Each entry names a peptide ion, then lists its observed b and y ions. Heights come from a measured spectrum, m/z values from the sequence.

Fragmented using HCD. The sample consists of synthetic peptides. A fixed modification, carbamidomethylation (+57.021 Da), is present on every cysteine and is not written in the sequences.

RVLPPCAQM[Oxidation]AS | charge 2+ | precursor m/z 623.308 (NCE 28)
[106.050, 4] (y1)
[177.087, 36] (y2)
[256.177, 65] (b2)
[282.187, 9] (b5++)
[324.122, 71] (y3)
[362.202, 34] (b6++)
[369.261, 1000] (b3)
[397.721, 56] (b7++)
[452.181, 14] (y4)
[461.750, 77] (b8++)
[466.314, 70] (b4)
[523.218, 12] (y5)
[535.268, 356] (b9++)
[563.366, 11] (b5)
[570.786, 138] (b10++)
[723.397, 104] (b6)
[780.302, 48] (y7)
[794.434, 130] (b7)
[877.354, 502] (y8)
[922.493, 199] (b8)
[990.438, 14] (y9)
[1069.528, 43] (b9)

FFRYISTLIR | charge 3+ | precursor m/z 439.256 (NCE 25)
[175.119, 141] (y1)
[201.147, 39] (y3++)
[226.126, 18] (b3++)
[251.671, 60] (y4++)
[288.203, 382] (y2)
[295.144, 34] (b2)
[295.187, 33] (y5++)
[307.658, 44] (b4++)
[364.200, 60] (b5++)
[401.287, 527] (y3)
[407.716, 75] (b6++)
[433.261, 63] (y7++)
[451.245, 103] (b3)
[502.335, 541] (y4)
[511.311, 378] (y8++)
[584.846, 893] (y9++)
[589.367, 1000] (y5)
[614.309, 279] (b4)
[727.393, 224] (b5)
[814.425, 107] (b6)
[915.472, 69] (b7)

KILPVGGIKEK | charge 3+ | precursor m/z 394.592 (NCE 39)
[147.113, 345] (y1)
[242.186, 182] (b2)
[276.155, 300] (y2)
[287.682, 66] (y5++)
[355.270, 1000] (b3)
[404.250, 489] (y3)
[414.253, 124] (y8++)
[452.323, 295] (b4)
[517.334, 111] (y4)
[574.356, 142] (y5)
[608.413, 138] (b6)
[631.377, 922] (y6)
[730.446, 332] (y7)
[827.499, 188] (y8)

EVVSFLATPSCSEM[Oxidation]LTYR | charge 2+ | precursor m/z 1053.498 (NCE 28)
[175.119, 33] (y1)
[229.118, 73] (b2)
[328.187, 48] (b3)
[338.182, 39] (y2)
[415.219, 54] (b4)
[439.230, 44] (y3)
[552.314, 20] (y4)
[562.287, 74] (b5)
[675.371, 105] (b6)
[680.797, 31] (y11++)
[699.349, 23] (y5)
[746.408, 77] (b7)
[772.858, 12] (y13++)
[828.392, 8] (y6)
[846.392, 16] (y14++)
[847.456, 80] (b8)
[915.424, 26] (y7)
[1075.455, 26] (y8)
[1162.487, 30] (y9)
[1259.539, 1000] (y10)
[1278.604, 6] (b12)
[1360.587, 337] (y11)
[1431.624, 259] (y12)
[1544.708, 96] (y13)

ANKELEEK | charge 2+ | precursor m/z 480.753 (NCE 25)
[147.113, 795] (y1)
[186.087, 413] (b2)
[276.155, 873] (y2)
[388.213, 532] (y6++)
[405.198, 151] (y3)
[443.225, 130] (b4)
[445.235, 1000] (y7++)
[518.282, 370] (y4)
[556.309, 100] (b5)
[647.325, 968] (y5)
[685.352, 500] (b6)
[775.420, 963] (y6)
[814.394, 120] (b7)
[889.463, 157] (y7)

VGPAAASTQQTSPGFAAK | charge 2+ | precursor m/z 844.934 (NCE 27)
[147.113, 116] (y1)
[157.097, 28] (b2)
[218.150, 178] (y2)
[254.150, 157] (b3)
[289.187, 232] (y3)
[325.187, 202] (b4)
[396.224, 465] (b5)
[436.255, 59] (y4)
[467.261, 425] (b6)
[493.277, 65] (y5)
[554.293, 70] (b7)
[590.330, 1000] (y6)
[647.325, 22] (y13++)
[655.341, 51] (b8)
[677.362, 313] (y7)
[682.844, 73] (y14++)
[718.362, 28] (y15++)
[766.889, 672] (y16++)
[778.409, 335] (y8)
[783.400, 85] (b9)
[795.400, 206] (y17++)
[906.468, 250] (y9)
[911.458, 73] (b10)
[1012.506, 36] (b11)
[1034.526, 271] (y10)
[1099.538, 98] (b12)
[1135.574, 337] (y11)
[1222.606, 613] (y12)
[1293.643, 618] (y13)
[1364.680, 217] (y14)
[1435.718, 58] (y15)

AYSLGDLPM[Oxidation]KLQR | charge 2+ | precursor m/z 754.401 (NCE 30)
[175.119, 128] (y1)
[235.108, 394] (b2)
[303.178, 130] (y2)
[322.140, 583] (b3)
[394.726, 101] (y6++)
[416.262, 122] (y3)
[435.224, 35] (b4)
[451.268, 124] (y7++)
[492.245, 25] (b5)
[508.781, 36] (y8++)
[537.292, 210] (y9++)
[544.357, 62] (y4)
[593.834, 281] (y10++)
[607.272, 155] (b6)
[637.350, 652] (y11++)
[691.392, 44] (y5)
[718.882, 147] (y12++)
[720.356, 60] (b7)
[788.445, 1000] (y6)
[901.529, 369] (y7)
[1016.556, 179] (y8)
[1073.577, 686] (y9)
[1186.661, 129] (y10)
[1205.623, 21] (b11)
[1273.693, 184] (y11)
[1333.682, 14] (b12)

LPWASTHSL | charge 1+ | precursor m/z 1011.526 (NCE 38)
[211.144, 586] (b2)
[219.134, 77] (y2)
[356.193, 1000] (y3)
[397.223, 382] (b3)
[457.241, 190] (y4)
[468.261, 708] (b4)
[544.273, 240] (y5)
[615.310, 204] (y6)
[793.399, 109] (b7)
[801.389, 91] (y7)
[880.431, 166] (b8)
[898.442, 196] (y8)

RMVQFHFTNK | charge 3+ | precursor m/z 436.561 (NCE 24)
[147.113, 516] (y1)
[258.142, 127] (b4++)
[261.156, 124] (y2)
[288.149, 85] (b2)
[323.669, 421] (y5++)
[362.203, 238] (y3)
[387.217, 323] (b3)
[397.203, 140] (y6++)
[400.205, 954] (b6++)
[473.739, 395] (b7++)
[509.272, 1000] (y4)
[510.767, 51] (y8++)
[515.276, 882] (b4)
[524.263, 551] (b8++)
[576.287, 103] (y9++)
[581.285, 834] (b9++)
[646.331, 553] (y5)
[662.344, 883] (b5)
[793.399, 144] (y6)
[799.403, 196] (b6)

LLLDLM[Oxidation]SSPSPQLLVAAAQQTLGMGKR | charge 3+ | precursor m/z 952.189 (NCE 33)
[175.119, 214] (y1)
[227.175, 1000] (b2)
[303.214, 27] (y2)
[340.259, 134] (b3)
[360.235, 184] (y3)
[455.286, 595] (b4)
[491.276, 60] (y4)
[509.777, 32] (y9++)
[545.295, 57] (y10++)
[548.297, 291] (y5)
[568.370, 122] (b5)
[580.814, 77] (y11++)
[616.332, 93] (y12++)
[661.381, 159] (y6)
[665.867, 65] (y13++)
[715.406, 96] (b6)
[722.409, 35] (y14++)
[762.429, 235] (y7)
[778.951, 32] (y15++)
[802.438, 55] (b7)
[889.470, 70] (b8)
[890.488, 267] (y8)
[891.506, 529] (y17++)
[935.022, 73] (y18++)
[983.549, 681] (y19++)
[1018.546, 329] (y9)
[1027.065, 222] (y20++)
[1070.581, 268] (y21++)
[1073.555, 120] (b10)
[1089.583, 465] (y10)
[1144.099, 214] (y22++)
[1160.620, 486] (y11)
[1231.658, 725] (y12)
[1258.154, 122] (y24++)
[1298.666, 96] (b12)
[1330.726, 431] (y13)
[1411.750, 27] (b13)
[1443.810, 264] (y14)
[1556.894, 89] (y15)
[1684.953, 13] (y16)
[1782.005, 76] (y17)
[1869.037, 15] (y18)
[1966.090, 19] (y19)